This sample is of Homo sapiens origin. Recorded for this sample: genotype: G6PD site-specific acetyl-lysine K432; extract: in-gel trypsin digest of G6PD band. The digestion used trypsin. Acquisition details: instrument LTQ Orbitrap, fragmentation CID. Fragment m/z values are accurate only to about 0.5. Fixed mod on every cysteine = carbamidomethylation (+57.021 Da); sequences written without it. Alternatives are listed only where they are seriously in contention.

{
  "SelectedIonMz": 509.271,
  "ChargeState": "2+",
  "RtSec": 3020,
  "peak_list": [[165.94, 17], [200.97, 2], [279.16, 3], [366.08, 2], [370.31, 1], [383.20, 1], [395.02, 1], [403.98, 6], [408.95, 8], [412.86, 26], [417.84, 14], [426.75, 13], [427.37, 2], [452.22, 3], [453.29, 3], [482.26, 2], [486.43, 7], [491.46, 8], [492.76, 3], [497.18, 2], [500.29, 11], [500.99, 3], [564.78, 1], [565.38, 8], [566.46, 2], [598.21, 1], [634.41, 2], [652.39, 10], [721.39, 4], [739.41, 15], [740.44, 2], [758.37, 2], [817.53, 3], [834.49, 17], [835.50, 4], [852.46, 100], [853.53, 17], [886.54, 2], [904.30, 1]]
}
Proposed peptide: LSNHISSLF (0.99)
Mods: none | Molecular formula: C46H72N12O14 | Calculated mass: 1016.5291 Da | Share of listed intensity explained: 74% | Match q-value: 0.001 | Protein match: Glucose-6-phosphate 1-dehydrogenase (G6PD, P11413) | Residues: 183-191 | Taxon: Homo sapiens
Peak assignments: 165.94 y1; 279.16 y2; 453.29 y4; 817.53 y7; 452.22 b4; 565.38 b5; 652.39 b6; 739.41 b7; 852.46 b8; 426.75 b8^2; 634.41 b6-H2O; 721.39 b7-H2O; 834.49 b8-H2O; 417.84 b8-H2O^2; 500.29 precursor-H2O^2; 566.46 b5 M+1; 740.44 b7 M+1; 853.53 b8 M+1